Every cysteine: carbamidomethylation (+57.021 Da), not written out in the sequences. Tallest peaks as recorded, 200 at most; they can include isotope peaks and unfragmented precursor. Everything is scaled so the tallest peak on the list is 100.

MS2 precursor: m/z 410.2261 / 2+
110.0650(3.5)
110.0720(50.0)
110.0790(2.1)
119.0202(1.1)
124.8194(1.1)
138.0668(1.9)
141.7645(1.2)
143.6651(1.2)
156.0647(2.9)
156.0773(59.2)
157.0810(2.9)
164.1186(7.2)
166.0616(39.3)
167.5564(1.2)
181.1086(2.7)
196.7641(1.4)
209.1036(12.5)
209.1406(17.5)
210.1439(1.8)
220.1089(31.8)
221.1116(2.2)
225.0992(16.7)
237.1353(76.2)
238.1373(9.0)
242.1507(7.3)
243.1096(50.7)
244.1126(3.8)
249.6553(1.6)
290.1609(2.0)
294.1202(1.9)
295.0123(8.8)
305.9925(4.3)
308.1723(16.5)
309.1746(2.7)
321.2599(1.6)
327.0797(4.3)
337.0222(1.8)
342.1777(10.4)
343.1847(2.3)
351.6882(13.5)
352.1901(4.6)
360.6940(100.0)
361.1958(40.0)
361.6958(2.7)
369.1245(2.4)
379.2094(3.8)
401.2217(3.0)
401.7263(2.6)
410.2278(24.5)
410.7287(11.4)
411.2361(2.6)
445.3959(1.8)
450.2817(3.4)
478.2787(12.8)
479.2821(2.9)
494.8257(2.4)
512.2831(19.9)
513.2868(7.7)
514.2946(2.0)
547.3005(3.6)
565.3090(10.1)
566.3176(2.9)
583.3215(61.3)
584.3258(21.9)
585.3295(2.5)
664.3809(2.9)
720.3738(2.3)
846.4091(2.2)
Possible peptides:
#1 VHAGLVSH [0.99]
Mods: none
Mass error: -2.7 ppm
Matched intensity: 84%
Observed mass: 818.438 Da
Order taken from the database: G4-L5
Peak identities:
360.69	y7 2+
237.14	b2
583.32	y6
156.08	y1
243.11	y2
110.07	H immonium
361.20	y7 2+ iso1
410.23	p 2+
584.33	y6 iso1
512.28	y5
209.14	a2
225.10	y2-H2O
308.17	b3
351.69	y7-H2O 2+
478.28	b5
209.10	int(HA)
410.73	p 2+ iso1
342.18	y3
565.31	y6-H2O
238.14	b2 iso1
513.29	y5 iso1
242.15	int(AGL)
352.19	y7-H2O 2+ iso1
244.11	y2 iso1
379.21	int(HAGL)
450.28	a5
401.22	p-H2O 2+
566.32	y6-H2O iso1
479.28	b5 iso1
664.38	b7
157.08	y1 iso1
361.70	y7 2+ iso2
181.11	int(HA-CO)
309.17	b3 iso1
401.73	p-H2O 2+ iso1
585.33	y6 iso2
720.37	y7
343.18	y3 iso1
514.29	y5 iso2
290.16	b3-H2O
138.07	y1-H2O
210.14	a2 iso1

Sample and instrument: Material from Homo sapiens was analysed. The fragments were produced by HCD.